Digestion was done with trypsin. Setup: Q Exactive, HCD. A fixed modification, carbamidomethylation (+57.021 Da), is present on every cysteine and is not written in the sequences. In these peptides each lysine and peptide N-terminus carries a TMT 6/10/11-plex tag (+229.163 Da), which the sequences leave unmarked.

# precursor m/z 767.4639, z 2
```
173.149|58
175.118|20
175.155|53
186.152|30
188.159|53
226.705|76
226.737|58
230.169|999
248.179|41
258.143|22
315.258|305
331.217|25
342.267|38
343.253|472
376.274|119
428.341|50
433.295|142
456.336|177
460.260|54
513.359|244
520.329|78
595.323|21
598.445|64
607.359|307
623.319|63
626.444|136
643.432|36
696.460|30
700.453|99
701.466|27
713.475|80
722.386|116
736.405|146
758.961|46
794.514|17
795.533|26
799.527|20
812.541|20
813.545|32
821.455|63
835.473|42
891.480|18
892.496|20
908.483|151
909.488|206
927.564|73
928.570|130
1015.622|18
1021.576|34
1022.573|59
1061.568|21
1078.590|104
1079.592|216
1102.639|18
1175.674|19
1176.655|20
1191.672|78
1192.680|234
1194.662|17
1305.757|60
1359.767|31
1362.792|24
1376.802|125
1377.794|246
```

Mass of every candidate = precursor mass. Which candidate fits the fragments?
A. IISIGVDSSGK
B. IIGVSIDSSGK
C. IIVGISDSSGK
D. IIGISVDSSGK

D
Looking at matched b and y ions, we get 13 for A, 14 for B, 11 for C and 17 for D.

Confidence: very high
Interpreted peaks: tag ion (230.169) | internal GIS (258.143) | a1 (315.258) | b1 (343.253) | y1 (376.274) | a2 (428.341) | y2 (433.295) | b2 (456.336) | b3 (513.359) | y3 (520.329) | a4 (598.445) | y4 (607.359) | b4 (626.444) | b5 (713.475) | y5 (722.386) | b6 (812.541) | y6 (821.455) | y7 (908.483) | b7 (927.564) | y8 (1021.576) | y9-NH3 (1061.568) | y9 (1078.590) | y10 (1191.672)